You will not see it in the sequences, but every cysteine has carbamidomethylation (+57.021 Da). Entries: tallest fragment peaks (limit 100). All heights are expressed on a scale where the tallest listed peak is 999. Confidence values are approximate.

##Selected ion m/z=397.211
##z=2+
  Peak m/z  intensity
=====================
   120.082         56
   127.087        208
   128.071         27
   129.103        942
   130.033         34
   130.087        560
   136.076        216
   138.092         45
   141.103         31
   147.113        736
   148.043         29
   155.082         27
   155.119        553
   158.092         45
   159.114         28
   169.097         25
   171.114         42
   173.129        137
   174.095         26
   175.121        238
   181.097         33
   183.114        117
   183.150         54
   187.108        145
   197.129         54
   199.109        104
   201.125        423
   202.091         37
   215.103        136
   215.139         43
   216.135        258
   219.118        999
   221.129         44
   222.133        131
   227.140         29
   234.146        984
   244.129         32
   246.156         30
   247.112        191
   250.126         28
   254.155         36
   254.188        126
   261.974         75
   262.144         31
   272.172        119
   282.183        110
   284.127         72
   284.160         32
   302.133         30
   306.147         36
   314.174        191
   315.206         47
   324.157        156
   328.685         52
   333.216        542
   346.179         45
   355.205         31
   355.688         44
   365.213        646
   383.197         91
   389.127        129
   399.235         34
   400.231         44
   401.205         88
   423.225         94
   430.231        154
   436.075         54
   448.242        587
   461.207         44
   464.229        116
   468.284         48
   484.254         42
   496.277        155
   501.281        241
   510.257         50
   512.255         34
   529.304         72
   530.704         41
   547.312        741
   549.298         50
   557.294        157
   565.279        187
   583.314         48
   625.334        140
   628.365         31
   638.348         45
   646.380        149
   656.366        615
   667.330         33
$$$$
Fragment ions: 147.113 y1 | 234.146 y2 | 333.216 y3 | 448.242 y4 | 547.312 y5 | 646.380 y6 | 247.112 b2 | 346.179 b3 | 461.207 b4 | 129.103 y1-H2O | 130.087 y1-NH3 | 216.135 y2-H2O | 315.206 y3-H2O | 430.231 y4-H2O | 529.304 y5-H2O | 628.365 y6-H2O | 183.114 b2-CH4SO | 282.183 b3-CH4SO | 496.277 b5-CH4SO | 583.314 b6-CH4SO | 219.118 a2 | 365.213 p-CH4SO²⁺ | 159.114 internal-VS-CO | 169.097 internal-VS-H2O | 187.108 internal-VS | 215.103 internal-VD | 314.174 internal-VVD | 401.205 internal-VDVS
Plausible peptides:
  M[Oxidation]VVDVSK - high, 99%
Calculated mass: 792.4051 Da | Matched intensity: 60% | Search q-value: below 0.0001 | Neutral mass: 792.407 Da | Order taken from the database: none

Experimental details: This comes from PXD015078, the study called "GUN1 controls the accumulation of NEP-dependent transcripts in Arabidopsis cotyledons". Organism of origin: Arabidopsis thaliana. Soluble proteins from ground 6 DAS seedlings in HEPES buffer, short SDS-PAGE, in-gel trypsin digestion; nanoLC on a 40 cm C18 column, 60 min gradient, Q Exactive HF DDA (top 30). Sample conditions: strain: Col-0; genotype: wild type; material: seedlings (cotyledons); treatment: none (no lincomycin); time: 6 days after sowing; extract: soluble protein fraction. The peptides come from proteins digested with trypsin.